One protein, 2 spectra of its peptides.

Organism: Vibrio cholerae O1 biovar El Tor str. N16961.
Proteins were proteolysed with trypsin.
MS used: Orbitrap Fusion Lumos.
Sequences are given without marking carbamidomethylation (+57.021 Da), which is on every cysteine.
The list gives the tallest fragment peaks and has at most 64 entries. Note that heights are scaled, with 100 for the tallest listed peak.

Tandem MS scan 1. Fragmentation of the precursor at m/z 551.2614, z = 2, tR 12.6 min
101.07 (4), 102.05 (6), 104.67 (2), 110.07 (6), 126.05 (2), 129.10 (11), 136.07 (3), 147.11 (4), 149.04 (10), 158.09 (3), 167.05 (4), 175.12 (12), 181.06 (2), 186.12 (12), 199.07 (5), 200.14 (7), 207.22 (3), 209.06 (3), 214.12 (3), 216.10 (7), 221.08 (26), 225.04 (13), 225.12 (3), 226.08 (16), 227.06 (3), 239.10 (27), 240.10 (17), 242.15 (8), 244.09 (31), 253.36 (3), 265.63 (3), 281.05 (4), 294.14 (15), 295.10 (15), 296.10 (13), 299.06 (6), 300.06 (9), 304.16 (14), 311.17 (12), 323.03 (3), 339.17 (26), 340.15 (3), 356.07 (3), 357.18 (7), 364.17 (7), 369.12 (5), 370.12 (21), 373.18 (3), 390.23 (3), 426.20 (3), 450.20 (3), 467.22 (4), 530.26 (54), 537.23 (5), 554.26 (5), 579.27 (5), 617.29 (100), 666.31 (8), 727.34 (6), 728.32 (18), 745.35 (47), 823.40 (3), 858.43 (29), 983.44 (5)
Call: ENLQSPEER
Certainty: very high
Close rivals: -
Annotated peaks: 175.12 is y1, 304.16 is y2, 530.26 is y4, 265.63 is y4^2, 617.29 is y5, 745.35 is y6, 373.18 is y6^2, 858.43 is y7, 244.09 is b2, 357.18 is b3, 158.09 is y1-NH3, 727.34 is y6-H2O, 728.32 is y6-NH3, 364.17 is y6-H2O^2, 226.08 is b2-H2O, 227.06 is b2-NH3, 339.17 is b3-H2O, 340.15 is b3-NH3, 467.22 is b4-H2O, 554.26 is b5-H2O, 102.05 is a1, 216.10 is a2, 242.15 is internal LQ, 101.07 is Imm-Q

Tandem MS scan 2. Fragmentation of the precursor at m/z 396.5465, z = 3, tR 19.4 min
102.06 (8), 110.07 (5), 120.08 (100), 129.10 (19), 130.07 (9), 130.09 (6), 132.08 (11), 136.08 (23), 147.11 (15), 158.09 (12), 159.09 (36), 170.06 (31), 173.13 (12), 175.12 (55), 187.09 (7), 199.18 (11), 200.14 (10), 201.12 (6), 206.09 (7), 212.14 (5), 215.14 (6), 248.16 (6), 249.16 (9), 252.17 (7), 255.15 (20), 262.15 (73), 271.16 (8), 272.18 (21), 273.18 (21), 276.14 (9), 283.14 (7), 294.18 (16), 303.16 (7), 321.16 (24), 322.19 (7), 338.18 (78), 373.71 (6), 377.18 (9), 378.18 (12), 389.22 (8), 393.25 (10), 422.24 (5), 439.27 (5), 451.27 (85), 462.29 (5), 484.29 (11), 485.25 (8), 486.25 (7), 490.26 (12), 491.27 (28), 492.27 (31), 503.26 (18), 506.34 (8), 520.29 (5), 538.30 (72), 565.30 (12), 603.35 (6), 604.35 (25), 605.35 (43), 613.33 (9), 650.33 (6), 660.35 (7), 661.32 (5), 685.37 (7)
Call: M[+15.9949]KLNFSLYR
Certainty: very high
Close rivals: -
Annotated peaks: 175.12 is y1, 338.18 is y2, 451.27 is y3, 538.30 is y4, 685.37 is y5, 276.14 is b2, 389.22 is b3, 503.26 is b4, 650.33 is b5, 158.09 is y1-NH3, 321.16 is y2-NH3, 520.29 is y4-H2O, 212.14 is b2-CH4SO, 439.27 is b4-CH4SO, 485.25 is b4-H2O, 173.13 is internal SL-CO, 201.12 is internal SL, 120.08 is Imm-F, 136.08 is Imm-Y

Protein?
Succinate dehydrogenase iron-sulfur subunit (VC_2088, Q9KQB2).

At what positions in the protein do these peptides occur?
MKLNFSLYR (1-9), ENLQSPEER (130-138).

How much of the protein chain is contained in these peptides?
The peptides cover 18 of the 236 residues, i.e. 8%.